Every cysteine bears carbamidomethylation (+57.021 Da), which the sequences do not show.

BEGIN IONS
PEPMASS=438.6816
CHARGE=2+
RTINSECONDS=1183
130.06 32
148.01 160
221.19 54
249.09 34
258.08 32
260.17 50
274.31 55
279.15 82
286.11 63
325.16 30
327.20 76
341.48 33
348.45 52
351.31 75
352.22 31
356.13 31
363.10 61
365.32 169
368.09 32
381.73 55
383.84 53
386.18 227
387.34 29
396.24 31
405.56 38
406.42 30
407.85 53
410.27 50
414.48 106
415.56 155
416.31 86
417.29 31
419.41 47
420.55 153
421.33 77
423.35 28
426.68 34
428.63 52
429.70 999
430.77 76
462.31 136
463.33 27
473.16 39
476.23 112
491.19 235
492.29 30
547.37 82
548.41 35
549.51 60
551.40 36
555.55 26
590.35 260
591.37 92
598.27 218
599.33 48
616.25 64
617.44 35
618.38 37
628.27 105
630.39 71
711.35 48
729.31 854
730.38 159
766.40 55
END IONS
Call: TFHPDME, 0.85
PTMs: none
Elemental formula: C38H53N9O13S
Theoretical neutral mass: 875.3484 Da
Precursor mass error: +0.3 ppm
Intensity explained: 55%
Cleavages seen: 4 of 6
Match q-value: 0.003
Protein: Large ribosomal subunit protein uL6 (rplF, P46898)
Residues the ladder does not order: T1-F2, P4-D5
Labelled peaks: 130.06 y1-H2O | 148.01 y1 | 221.19 a2 | 249.09 b2 | 279.15 y2 | 365.32 b6++ | 368.09 b3-H2O | 386.18 b3 | 387.34 b3 iso1 | 429.70 precursor-H2O++ | 473.16 y4-H2O | 491.19 y4 | 492.29 y4 iso1 | 598.27 b5 | 599.33 b5 iso1 | 628.27 y5 | 711.35 b6-H2O | 729.31 b6 | 730.38 b6 iso1

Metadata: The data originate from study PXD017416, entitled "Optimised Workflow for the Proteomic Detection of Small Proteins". Sample species: Bacillus subtilis subsp. subtilis str. 168. Conditions of this sample: strain: 168 trp+; material: cells (intracellular proteins); extract: Lys-C digest; method: LTQ Orbitrap Elite, CID. The spectra were recorded with CID fragmentation. The fragment scans are low resolution (about ±0.5 m/z).